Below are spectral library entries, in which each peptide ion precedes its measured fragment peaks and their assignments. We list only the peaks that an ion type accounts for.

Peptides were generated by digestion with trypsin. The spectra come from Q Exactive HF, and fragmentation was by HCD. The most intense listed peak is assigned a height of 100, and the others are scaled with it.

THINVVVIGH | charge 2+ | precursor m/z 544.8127
	156.077 ... 54 (y1)
	195.088 ... 38 (y2-H2O)
	211.119 ... 7 (a2)
	213.098 ... 47 (y2)
	228.134 ... 7 (internal-IN)
	239.114 ... 100 (b2)
	313.187 ... 9 (internal-NVV)
	326.182 ... 28 (y3)
	327.203 ... 9 (internal-INV)
	352.198 ... 31 (b3)
	412.256 ... 11 (internal-NVVV)
	425.251 ... 11 (y4)
	426.274 ... 7 (internal-INVV)
	466.240 ... 10 (b4)
	494.291 ... 9 (y9(2+))
	524.319 ... 8 (y5)
	565.310 ... 20 (b5)
	664.378 ... 17 (b6)
	737.432 ... 15 (y7)
	763.452 ... 12 (b7)
	850.516 ... 24 (y8)
	933.552 ... 6 (b9)
Match probability: 0.99

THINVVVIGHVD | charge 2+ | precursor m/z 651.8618
	167.093 ... 17 (internal-GH-CO)
	195.088 ... 30 (internal-GH)
	211.119 ... 9 (a2)
	237.135 ... 5 (internal-HV)
	239.114 ... 100 (b2)
	294.156 ... 5 (internal-GHV)
	308.171 ... 5 (internal-IGH)
	352.198 ... 40 (b3)
	370.172 ... 16 (y3)
	407.240 ... 8 (internal-VIGH)
	427.193 ... 27 (y4)
	466.241 ... 12 (b4)
	535.809 ... 22 (b10(2+))
	540.278 ... 21 (y5)
	565.309 ... 16 (b5)
	601.339 ... 5 (y11(2+))
	639.346 ... 13 (y6)
	664.376 ... 13 (b6)
	738.415 ... 16 (y7)
	763.445 ... 11 (b7)
	837.482 ... 5 (y8)
	876.528 ... 9 (b8)
	933.551 ... 20 (b9)
	951.524 ... 23 (y9)
	1064.610 ... 30 (y10)
Match probability: 0.99

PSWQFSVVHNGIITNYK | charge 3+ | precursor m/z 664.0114
	157.097 ... 60 (a2)
	159.092 ... 100 (imm(W))
	185.092 ... 65 (b2)
	274.119 ... 19 (internal-SW)
	310.176 ... 29 (y2)
	315.145 ... 25 (internal-WQ)
	353.161 ... 29 (b3-H2O)
	371.171 ... 15 (b3)
	424.217 ... 18 (y3)
	499.231 ... 27 (b4)
	525.267 ... 33 (y4)
	530.282 ... 26 (y9(2+))
	534.767 ... 14 (b9(2+))
	638.351 ... 36 (y5)
	672.867 ... 19 (y12(2+))
	746.401 ... 44 (y13(2+))
	801.426 ... 13 (y14-H2O(2+))
	801.919 ... 43 (y14-NH3(2+))
	808.456 ... 52 (y7)
	814.389 ... 16 (b7-H2O)
	832.395 ... 13 (b7)
	903.470 ... 42 (y15(2+))
	922.499 ... 73 (y8)
	938.476 ... 13 (y16-NH3(2+))
	946.985 ... 35 (y16(2+))
	947.486 ... 51 (y16(2+) isotope)
	1059.558 ... 54 (y9)
	1158.622 ... 25 (y10)
	1344.728 ... 14 (y12)
	1345.722 ... 14 (y12 isotope)
Match probability: 0.99

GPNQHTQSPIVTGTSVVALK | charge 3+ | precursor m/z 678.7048
	173.128 ... 6 (internal-VT-CO)
	183.149 ... 24 (internal-PI-CO)
	201.123 ... 7 (internal-VT)
	211.144 ... 15 (internal-PI)
	310.212 ... 5 (internal-PIV)
	331.234 ... 13 (y3)
	425.693 ... 6 (b8(2+))
	429.259 ... 9 (y9-H2O(2+))
	430.302 ... 8 (y4)
	465.215 ... 21 (b9-H2O(2+))
	474.220 ... 32 (b9(2+))
	521.758 ... 11 (b10-H2O(2+))
	522.256 ... 11 (b10-H2O(2+) isotope)
	529.371 ... 5 (y5)
	530.762 ... 27 (b10(2+))
	534.241 ... 6 (b5)
	580.297 ... 11 (b11(2+))
	616.401 ... 12 (y6)
	630.818 ... 6 (b12(2+))
	717.451 ... 16 (y7)
	756.461 ... 5 (y8-H2O)
	763.346 ... 8 (b7)
	774.472 ... 69 (y8)
	832.369 ... 11 (b8-H2O)
	850.380 ... 31 (b8)
	857.512 ... 10 (y9-H2O)
	875.520 ... 100 (y9)
	956.575 ... 6 (y10-H2O)
	974.588 ... 59 (y10)
	1060.518 ... 31 (b10)
	1087.666 ... 6 (y11)
	1159.587 ... 9 (b11)
Match probability: 0.99